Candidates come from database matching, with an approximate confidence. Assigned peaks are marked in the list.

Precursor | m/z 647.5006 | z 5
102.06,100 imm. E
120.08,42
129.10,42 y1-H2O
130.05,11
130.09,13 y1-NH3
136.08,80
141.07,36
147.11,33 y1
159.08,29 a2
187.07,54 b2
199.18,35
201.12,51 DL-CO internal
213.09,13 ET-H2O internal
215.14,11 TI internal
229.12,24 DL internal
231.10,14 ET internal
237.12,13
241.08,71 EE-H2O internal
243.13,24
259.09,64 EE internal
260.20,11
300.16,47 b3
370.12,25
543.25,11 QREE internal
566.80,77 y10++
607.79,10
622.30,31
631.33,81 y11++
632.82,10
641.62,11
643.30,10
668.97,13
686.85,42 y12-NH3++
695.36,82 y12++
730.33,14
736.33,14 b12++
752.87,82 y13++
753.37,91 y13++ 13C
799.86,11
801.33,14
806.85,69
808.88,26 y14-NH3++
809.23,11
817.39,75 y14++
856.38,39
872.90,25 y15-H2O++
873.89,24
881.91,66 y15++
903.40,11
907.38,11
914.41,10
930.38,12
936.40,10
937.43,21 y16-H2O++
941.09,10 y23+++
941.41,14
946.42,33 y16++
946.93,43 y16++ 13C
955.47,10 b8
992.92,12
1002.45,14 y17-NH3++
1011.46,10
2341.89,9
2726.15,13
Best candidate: ADLLQREEEEEEEEDQEGDRETTIRGK (confidence 90%)
Modified residues: none; Mass error: +1.9 ppm; Intensity explained: 68%; Bond coverage: 12 of 26; Protein match: Periodic tryptophan protein 2 homolog (PWP2, Q15269); Observed mass: 3232.467 Da

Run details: The sample was obtained from Homo sapiens. Experimental condition: method: Q Exactive, LC-MS/MS. The digesting enzyme was trypsin. Fragmentation type: HCD.